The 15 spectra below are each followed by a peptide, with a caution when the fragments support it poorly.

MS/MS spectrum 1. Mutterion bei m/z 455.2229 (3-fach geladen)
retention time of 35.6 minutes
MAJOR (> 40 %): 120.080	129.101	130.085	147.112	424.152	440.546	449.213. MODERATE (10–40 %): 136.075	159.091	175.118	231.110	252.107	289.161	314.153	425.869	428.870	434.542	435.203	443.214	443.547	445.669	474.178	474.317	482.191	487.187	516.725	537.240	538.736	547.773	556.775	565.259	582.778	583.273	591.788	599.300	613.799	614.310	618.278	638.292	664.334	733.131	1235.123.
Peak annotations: 129.101 = y1-18, 130.085 = y1-17, 147.112 = y1, 252.107 = b2, 314.153 = y5^2, 424.152 = b4, 445.669 = b8^2, 449.213 = parent-18^3, 474.317 = y4, 487.187 = b9-18^2, 537.240 = b5, 547.773 = y10-18^2, 556.775 = y10^2, 613.799 = y11^2, 638.292 = b6
Proposed sequence: HNGDLTVDTIIK and a calcium ion in place of two protons (+37.947 Da), position not fixed by the fragments - strong, 90%

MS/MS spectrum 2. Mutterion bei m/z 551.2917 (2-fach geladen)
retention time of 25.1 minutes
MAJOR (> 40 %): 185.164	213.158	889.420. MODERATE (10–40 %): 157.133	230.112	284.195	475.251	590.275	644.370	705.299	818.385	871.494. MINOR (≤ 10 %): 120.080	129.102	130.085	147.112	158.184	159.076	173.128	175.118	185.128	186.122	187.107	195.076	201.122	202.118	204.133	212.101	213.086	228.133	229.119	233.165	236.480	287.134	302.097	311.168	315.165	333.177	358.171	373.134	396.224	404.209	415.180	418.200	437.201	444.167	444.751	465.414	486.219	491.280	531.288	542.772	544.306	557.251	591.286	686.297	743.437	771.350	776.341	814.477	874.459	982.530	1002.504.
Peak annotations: 129.102 = y1-18, 130.085 = y1-17, 147.112 = y1, 157.133 = internal IA-28, 185.128 = internal IA, 185.164 = a2, 201.122 = internal ID-28, 213.158 = b2, 229.119 = internal ID, 284.195 = b3, 302.097 = internal DDA, 315.165 = y2-18, 333.177 = y2, 373.134 = internal DDAA, 404.209 = y3, 415.180 = internal AIDD, 444.167 = internal DAAE[Carbamidomethyl], 475.251 = y4, 542.772 = parent-17^2, 590.275 = y5, 705.299 = y6, 818.385 = y7, 889.420 = y8, 1002.504 = y9
Proposed sequence: VIAIDDAAE[Carbamidomethyl]K - moderate, 70%; or VIAIDDAAEK[Carbamidomethyl] - very weak, 5%; or something unlisted - very weak, 25%

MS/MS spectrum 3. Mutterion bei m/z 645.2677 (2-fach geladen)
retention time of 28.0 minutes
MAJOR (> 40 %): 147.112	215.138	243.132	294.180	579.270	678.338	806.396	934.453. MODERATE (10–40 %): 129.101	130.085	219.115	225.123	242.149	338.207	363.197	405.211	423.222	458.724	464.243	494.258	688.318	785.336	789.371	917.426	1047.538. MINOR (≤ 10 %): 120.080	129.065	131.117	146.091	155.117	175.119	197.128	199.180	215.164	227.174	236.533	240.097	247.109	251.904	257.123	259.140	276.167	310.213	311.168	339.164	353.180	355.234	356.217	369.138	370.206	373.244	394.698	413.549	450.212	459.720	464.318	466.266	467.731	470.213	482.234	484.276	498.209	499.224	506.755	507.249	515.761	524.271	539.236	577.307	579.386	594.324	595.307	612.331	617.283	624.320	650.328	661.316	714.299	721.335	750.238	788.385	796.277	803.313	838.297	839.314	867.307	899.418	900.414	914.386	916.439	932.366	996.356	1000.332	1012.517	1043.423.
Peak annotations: 120.080 = imm(F), 129.101 = y1-18, 130.085 = y1-17, 147.112 = y1, 219.115 = a2, 247.109 = b2, 276.167 = y2-18, 294.180 = y2, 405.211 = y3-18, 423.222 = y3, 470.213 = a4, 494.258 = y4, 498.209 = b4, 796.277 = b6, 803.313 = b7-64, 839.314 = a7, 867.307 = b7, 996.356 = b8, 1043.423 = y8
Proposed sequence: M[Oxidation]VNHFC[Trioxidation]AEFK - strong, 90%

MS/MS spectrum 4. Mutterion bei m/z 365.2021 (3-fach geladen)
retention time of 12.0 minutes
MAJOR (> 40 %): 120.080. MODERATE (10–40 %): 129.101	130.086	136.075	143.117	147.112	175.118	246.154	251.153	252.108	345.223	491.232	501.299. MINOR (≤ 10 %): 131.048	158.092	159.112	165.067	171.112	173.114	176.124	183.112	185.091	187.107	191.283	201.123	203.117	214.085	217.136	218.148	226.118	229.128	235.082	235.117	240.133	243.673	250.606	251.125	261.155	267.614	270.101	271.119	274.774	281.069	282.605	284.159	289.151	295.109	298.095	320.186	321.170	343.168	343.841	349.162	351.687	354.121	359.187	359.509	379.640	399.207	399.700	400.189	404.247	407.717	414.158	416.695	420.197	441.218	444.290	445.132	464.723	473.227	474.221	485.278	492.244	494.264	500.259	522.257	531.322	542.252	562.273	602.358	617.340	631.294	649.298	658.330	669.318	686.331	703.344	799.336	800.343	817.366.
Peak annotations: 158.092 = y1-17, 173.114 = y3^2, 175.118 = y1, 176.124 = y1 13C, 229.128 = y2-17, 235.082 = b2-17, 240.133 = internal PAA, 246.154 = y2, 252.108 = b2, 321.170 = a3, 345.223 = y3, 349.162 = b3, 359.187 = parent-17^3, 420.197 = b4, 444.290 = y4, 473.227 = b5-18, 491.232 = b5, 531.322 = y5, 562.273 = b6, 602.358 = y6, 631.294 = b7-18, 649.298 = b7
Proposed sequence: NHPAAASVVAR picked at isotope +1 - very strong, 99%

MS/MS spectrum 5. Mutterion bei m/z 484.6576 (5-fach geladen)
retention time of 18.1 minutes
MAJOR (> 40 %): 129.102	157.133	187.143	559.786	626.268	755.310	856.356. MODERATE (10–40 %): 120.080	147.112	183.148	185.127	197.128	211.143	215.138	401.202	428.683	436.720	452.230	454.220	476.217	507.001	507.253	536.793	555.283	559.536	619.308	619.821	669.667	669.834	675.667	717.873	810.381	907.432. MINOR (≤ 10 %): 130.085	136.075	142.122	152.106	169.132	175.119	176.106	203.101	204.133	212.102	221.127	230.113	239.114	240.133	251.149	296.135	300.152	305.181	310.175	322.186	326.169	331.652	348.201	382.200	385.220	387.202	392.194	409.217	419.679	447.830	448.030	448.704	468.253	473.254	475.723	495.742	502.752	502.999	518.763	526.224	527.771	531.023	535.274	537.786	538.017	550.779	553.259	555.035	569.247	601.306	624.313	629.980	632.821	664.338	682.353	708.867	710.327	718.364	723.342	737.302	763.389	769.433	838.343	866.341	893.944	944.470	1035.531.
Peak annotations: 129.102 = y1-18, 130.085 = y1-17, 147.112 = y1, 157.133 = a2, 185.127 = b2, 204.133 = y2, 305.181 = y3, 348.201 = internal PIH, 409.217 = internal HAVT, 447.830 = y22^5, 448.030 = y22^5 13C, 454.220 = y9^2, 535.274 = y5, 624.313 = y12-17^2, 629.980 = y19^3, 632.821 = y12^2, 675.667 = y20^3, 682.353 = y13^2, 708.867 = y14-18^2, 717.873 = y14^2, 723.342 = y7, 810.381 = y8, 893.944 = y18^2, 907.432 = y9, 944.470 = y19^2, 1035.531 = y10
Proposed sequence: ALPIHTSAGHAVTQKPSSTT[Formyl]TTGK - very weak, 35%; or ALPIHTSAGHAVTQKPSSTTT[Formyl]TGK - very weak, 35%; or ALPIHTSAGHAVTQKPSS[Formyl]TTTTGK - very weak, 10%; or something unlisted - very weak, 20%

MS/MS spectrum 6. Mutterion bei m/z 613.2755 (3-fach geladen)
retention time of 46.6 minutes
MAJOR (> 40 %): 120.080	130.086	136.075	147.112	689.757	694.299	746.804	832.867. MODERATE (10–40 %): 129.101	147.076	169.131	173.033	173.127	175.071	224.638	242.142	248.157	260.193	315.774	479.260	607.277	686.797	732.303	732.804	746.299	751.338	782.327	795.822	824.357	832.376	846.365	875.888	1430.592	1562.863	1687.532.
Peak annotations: 129.101 = y1-18, 130.086 = y1-17, 136.075 = imm(Y), 147.076 = a2, 147.112 = y1, 175.071 = b2, 248.157 = y2, 607.277 = parent-18^3, 694.299 = y12^2, 832.376 = y14^2, 875.888 = y15^2
Proposed sequence: SSYLGNLVC[Carbamidomethyl]C[Carbamidomethyl]EGIVTK and a calcium ion in place of two protons (+37.947 Da), position not fixed by the fragments - weak, 40%; or something unlisted - weak, 60%

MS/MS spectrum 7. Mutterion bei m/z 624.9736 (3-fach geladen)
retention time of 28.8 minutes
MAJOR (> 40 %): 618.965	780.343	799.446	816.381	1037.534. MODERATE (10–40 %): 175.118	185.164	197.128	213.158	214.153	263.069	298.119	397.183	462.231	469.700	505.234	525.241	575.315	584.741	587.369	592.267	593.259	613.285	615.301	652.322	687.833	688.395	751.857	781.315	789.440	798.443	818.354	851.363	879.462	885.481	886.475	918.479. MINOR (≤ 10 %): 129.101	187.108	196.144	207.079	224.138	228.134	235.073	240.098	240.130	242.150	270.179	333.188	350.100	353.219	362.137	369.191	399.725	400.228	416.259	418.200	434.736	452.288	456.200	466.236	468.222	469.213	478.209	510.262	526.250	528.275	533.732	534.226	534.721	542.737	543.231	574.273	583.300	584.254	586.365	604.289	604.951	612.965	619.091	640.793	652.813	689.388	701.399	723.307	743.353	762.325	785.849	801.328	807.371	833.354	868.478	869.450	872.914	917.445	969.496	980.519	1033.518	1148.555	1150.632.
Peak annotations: 175.118 = y1, 214.153 = a2, 224.138 = b2-18, 242.150 = b2, 333.188 = y3, 462.231 = y4, 469.213 = b8-18^2, 469.700 = b8-17^2, 478.209 = b8^2, 528.275 = y9^2, 533.732 = b9-18^2, 534.226 = b9-17^2, 542.737 = b9^2, 575.315 = y5, 584.254 = b10-18^2, 584.741 = b10-17^2, 593.259 = b10^2, 618.965 = parent-18^3, 640.793 = b11-18^2, 652.322 = y11^2, 687.833 = y12^2, 688.395 = y6, 743.353 = y13-17^2, 751.857 = y13^2, 789.440 = y7, 801.328 = b7-17, 807.371 = y14-18^2, 816.381 = y14^2, 818.354 = b7, 872.914 = y15^2, 918.479 = y8, 1037.534 = y9-18
Proposed sequence: QIEQAPEHETLLEASR and a sodium ion in place of a proton (+21.982 Da), position not fixed by the fragments - strong, 90%

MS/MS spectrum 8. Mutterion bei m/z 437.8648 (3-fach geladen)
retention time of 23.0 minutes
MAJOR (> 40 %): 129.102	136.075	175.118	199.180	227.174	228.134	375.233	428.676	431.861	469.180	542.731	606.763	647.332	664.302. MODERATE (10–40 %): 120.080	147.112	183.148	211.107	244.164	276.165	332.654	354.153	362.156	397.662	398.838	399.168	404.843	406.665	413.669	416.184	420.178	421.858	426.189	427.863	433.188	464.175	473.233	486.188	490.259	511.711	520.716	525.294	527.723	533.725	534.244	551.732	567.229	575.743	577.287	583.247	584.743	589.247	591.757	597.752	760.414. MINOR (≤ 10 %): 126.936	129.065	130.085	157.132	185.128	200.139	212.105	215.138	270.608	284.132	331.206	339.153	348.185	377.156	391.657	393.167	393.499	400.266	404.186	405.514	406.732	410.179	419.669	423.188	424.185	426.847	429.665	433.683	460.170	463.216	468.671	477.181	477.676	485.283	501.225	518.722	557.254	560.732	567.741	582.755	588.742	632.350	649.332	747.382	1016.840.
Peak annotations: 175.118 = y1, 200.139 = a2, 211.107 = b2-17, 228.134 = b2, 276.165 = y2, 362.156 = y10^3, 375.233 = y3, 404.843 = y11^3, 431.861 = parent-18^3, 473.233 = y4-17, 477.181 = y9-18^2, 477.676 = y9-17^2, 486.188 = y9^2, 490.259 = y4, 533.725 = y10-18^2, 542.731 = y10^2, 577.287 = y5, 597.752 = y11-18^2, 606.763 = y11^2
Proposed sequence: VQIDGPSSDVTR + a calcium ion in place of two protons (+37.947 Da) (site open) - strong, 90%

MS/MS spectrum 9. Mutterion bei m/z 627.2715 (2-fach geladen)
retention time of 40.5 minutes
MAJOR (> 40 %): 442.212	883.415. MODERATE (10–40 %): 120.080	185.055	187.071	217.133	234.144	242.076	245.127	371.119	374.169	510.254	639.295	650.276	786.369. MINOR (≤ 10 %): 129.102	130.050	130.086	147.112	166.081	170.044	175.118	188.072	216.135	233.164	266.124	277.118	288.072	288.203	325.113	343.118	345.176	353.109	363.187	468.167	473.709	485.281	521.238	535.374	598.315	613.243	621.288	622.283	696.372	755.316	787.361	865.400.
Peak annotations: 120.080 = imm(F), 129.102 = y1-18, 130.086 = y1-17, 147.112 = y1, 185.055 = b2, 187.071 = internal GE, 216.135 = y2-18, 217.133 = internal PF-28, 234.144 = y2, 242.076 = b3, 245.127 = internal PF, 277.118 = internal FE, 345.176 = y3-18, 353.109 = b4-18, 363.187 = y3, 371.119 = b4, 374.169 = internal EPF, 442.212 = y7^2, 468.167 = b5, 510.254 = y4, 521.238 = internal PFEF, 621.288 = y5-18, 639.295 = y5, 650.276 = internal PFEFE, 786.369 = y6, 865.400 = y7-18, 883.415 = y7
Proposed sequence: SN[Ammonia-loss]GEPFEFESK - moderate, 75%; or something unlisted - very weak, 25%

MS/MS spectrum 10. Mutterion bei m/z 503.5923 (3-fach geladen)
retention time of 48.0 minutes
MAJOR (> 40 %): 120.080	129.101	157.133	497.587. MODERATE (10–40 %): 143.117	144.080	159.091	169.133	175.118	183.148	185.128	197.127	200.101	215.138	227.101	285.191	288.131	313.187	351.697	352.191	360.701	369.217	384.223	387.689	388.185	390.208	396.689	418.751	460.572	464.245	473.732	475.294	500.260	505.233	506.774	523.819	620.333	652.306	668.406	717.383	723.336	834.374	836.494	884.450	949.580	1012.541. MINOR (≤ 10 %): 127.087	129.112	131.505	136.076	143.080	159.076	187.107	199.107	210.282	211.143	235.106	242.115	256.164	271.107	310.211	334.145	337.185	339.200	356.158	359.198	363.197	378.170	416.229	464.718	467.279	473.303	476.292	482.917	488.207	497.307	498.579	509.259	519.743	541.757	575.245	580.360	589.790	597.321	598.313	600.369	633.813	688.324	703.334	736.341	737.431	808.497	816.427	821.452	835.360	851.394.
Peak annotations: 129.112 = imm(R), 175.118 = y1, 215.138 = a2, 359.198 = y7^2, 363.197 = y3, 464.245 = y4, 497.587 = parent-18^3, 541.757 = y10^2, 589.790 = y11-17^2, 598.313 = y11^2, 620.333 = y6, 633.813 = y12^2, 717.383 = y7
Proposed sequence: EIALLVDPGVTSTR plus a calcium ion in place of two protons (+37.947 Da), site not determined - weak, 40%; or something unlisted - weak, 60%

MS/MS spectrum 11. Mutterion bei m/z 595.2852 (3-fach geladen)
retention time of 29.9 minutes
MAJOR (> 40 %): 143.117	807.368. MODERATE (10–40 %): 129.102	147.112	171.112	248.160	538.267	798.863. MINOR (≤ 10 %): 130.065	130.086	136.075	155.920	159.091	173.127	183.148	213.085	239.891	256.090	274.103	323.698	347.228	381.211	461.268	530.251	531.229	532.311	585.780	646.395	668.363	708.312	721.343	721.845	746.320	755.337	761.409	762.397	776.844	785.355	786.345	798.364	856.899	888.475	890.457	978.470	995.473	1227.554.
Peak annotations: 129.102 = y1-18, 130.086 = y1-17, 143.117 = a2, 147.112 = y1, 159.091 = imm(W), 171.112 = b2, 248.160 = y2, 256.090 = internal GDT-18, 274.103 = internal GDT, 323.698 = y6^2, 347.228 = y3, 381.211 = y7^2, 461.268 = y4, 530.251 = y9-17^2, 646.395 = y6, 708.312 = b7, 721.343 = y12^2, 721.845 = y12^2 13C, 761.409 = y7, 798.364 = y14-18^2, 798.863 = y14-17^2, 807.368 = y14^2, 856.899 = y15^2, 890.457 = y8, 1227.554 = y10
Proposed sequence: AVGDTIEWEDGKNVTK, carrying a sodium ion in place of a proton (+21.982 Da) at an undetermined site - strong, 90%

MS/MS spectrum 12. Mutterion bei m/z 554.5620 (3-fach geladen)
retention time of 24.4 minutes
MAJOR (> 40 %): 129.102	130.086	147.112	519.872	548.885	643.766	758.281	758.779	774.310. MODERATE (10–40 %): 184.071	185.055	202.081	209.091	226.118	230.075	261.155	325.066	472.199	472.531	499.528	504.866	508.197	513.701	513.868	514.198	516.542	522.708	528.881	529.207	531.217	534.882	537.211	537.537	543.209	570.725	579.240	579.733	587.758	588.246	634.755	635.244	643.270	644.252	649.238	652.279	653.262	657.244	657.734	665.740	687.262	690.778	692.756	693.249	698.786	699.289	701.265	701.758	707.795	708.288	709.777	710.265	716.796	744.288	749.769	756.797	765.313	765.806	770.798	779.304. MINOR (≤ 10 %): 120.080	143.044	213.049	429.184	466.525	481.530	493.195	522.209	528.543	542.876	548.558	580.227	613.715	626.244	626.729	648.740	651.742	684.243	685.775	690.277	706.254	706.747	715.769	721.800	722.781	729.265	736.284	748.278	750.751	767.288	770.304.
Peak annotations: none made
Proposed sequence: not identified

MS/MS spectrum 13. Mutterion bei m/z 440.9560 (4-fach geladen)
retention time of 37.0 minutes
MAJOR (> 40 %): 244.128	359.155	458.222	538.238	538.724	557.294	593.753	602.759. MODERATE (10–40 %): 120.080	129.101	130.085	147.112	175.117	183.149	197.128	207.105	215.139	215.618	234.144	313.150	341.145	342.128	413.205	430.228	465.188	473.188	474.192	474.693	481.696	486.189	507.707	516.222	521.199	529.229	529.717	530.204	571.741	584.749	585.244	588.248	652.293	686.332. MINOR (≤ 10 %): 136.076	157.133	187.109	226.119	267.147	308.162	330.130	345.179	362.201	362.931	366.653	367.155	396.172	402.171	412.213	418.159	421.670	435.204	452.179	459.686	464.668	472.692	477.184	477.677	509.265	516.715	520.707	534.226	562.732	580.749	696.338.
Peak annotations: 120.080 = imm(F), 129.101 = y1-18, 130.085 = y1-17, 147.112 = y1, 197.128 = internal LT-18, 215.139 = internal LT, 226.119 = b2-18, 234.144 = y2, 244.128 = b2, 330.130 = internal DDV, 341.145 = b3-18, 342.128 = b3-17, 345.179 = y3-17, 359.155 = b3, 362.201 = y3, 430.228 = a4, 458.222 = b4, 472.692 = y8-18^2, 481.696 = y8^2, 509.265 = y4, 529.229 = y9-18^2, 534.226 = b9^2, 538.238 = y9^2, 557.294 = b5, 593.753 = y10-18^2, 602.759 = y10^2, 652.293 = y11^2, 686.332 = b6
Proposed sequence: KDDVVELTEANFQSK plus a calcium ion in place of two protons (+37.947 Da), site not determined - strong, 90%

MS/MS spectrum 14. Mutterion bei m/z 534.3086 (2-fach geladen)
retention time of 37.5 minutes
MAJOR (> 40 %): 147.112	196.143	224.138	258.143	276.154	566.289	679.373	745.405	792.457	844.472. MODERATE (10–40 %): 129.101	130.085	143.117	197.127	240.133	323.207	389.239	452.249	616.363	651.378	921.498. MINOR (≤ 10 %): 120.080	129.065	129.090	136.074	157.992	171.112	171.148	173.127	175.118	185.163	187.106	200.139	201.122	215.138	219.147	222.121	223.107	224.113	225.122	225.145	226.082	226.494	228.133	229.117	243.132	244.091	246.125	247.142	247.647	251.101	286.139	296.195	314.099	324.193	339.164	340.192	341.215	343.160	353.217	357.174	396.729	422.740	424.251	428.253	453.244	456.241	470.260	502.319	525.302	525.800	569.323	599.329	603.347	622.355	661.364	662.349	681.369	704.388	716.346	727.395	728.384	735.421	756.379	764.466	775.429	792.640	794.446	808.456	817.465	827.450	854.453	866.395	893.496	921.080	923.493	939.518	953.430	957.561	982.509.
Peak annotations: none made
Proposed sequence: no peptide assigned

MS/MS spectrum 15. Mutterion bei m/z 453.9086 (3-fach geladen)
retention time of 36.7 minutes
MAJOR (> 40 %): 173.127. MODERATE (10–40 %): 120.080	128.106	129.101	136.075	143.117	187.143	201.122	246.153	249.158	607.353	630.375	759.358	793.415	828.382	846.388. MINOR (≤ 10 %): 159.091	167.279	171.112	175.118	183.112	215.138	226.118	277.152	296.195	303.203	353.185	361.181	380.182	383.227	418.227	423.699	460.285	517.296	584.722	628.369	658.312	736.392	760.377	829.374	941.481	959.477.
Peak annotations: 173.127 = a2, 175.118 = y1, 183.112 = b2-18, 187.143 = internal TL-28, 201.122 = b2, 215.138 = internal TL, 246.153 = y2, 361.181 = y3, 380.182 = y7^2, 383.227 = b4-18, 423.699 = y8^2, 658.312 = y6, 759.358 = y7, 828.382 = y8-18, 846.388 = y8, 959.477 = y9
Proposed sequence: TVVTLSTVT[Dehydrated]DDAR - weak, 50%; or TVVTLSTVTD[Dehydrated]DAR - very weak, 30%; or something unlisted - very weak, 20%

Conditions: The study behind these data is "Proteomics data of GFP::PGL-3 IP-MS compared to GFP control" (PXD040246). Sample from Caenorhabditis elegans. Experimental condition: material: embryos; treatment: heat stress (26 °C); extract: GFP-Trap immunoprecipitation. The enzyme used for digestion was trypsin. Instrument: Orbitrap Exploris 480, HCD.